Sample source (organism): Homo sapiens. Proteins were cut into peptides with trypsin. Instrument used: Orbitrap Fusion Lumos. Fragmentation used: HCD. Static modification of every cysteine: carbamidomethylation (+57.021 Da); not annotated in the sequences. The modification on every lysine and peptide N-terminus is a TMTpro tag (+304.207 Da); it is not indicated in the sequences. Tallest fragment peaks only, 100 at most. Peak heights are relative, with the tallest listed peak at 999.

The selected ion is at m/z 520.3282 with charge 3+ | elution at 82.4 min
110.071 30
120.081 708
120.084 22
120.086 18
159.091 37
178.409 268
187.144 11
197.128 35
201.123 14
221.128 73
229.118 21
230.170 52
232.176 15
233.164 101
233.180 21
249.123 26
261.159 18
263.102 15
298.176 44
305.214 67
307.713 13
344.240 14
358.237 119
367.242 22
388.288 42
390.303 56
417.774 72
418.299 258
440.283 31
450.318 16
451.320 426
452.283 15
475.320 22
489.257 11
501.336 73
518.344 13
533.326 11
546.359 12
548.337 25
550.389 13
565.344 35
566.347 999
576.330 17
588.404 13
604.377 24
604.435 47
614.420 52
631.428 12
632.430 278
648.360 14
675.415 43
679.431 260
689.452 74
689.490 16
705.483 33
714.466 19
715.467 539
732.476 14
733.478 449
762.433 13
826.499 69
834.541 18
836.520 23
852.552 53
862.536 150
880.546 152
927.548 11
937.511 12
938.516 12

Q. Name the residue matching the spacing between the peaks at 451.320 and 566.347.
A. A difference of 115.027 is observed; it matches aspartate (D), residue mass 115.027.

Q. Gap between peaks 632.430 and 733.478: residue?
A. Taking the difference yields 101.048, in agreement with threonine (T), residue mass 101.048.

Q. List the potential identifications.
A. ITLTFIDK - 99%

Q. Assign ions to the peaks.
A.
* 120.081 = Imm-F
* 201.123 = internal-ID-28
* 221.128 = internal-TF-28
* 229.118 = internal-ID
* 233.164 = internal-FI-28
* 249.123 = internal-TF
* 261.159 = internal-FI
* 305.214 = intact tag
* 390.303 = a1
* 418.299 = b1
* 451.320 = y1
* 501.336 = b2-18
* 548.337 = y2-18
* 566.347 = y2
* 604.435 = a3
* 614.420 = b3-18
* 632.430 = b3
* 679.431 = y3
* 705.483 = a4
* 715.467 = b4-18
* 733.478 = b4
* 826.499 = y4
* 852.552 = a5
* 862.536 = b5-18
* 880.546 = b5
* 927.548 = y5

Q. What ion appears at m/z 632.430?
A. The ion at m/z 632.430 is b3, corresponding to the first 3 residues (ITL), charge 1+.

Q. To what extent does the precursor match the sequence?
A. Referenced to the computed m/z of 520.3282, the error is 0.0 ppm.

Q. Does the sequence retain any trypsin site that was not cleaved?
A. Zero.

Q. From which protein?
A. Activator of 90 kDa heat shock protein ATPase homolog 1 (AHSA1, O95433), residues 287 to 294.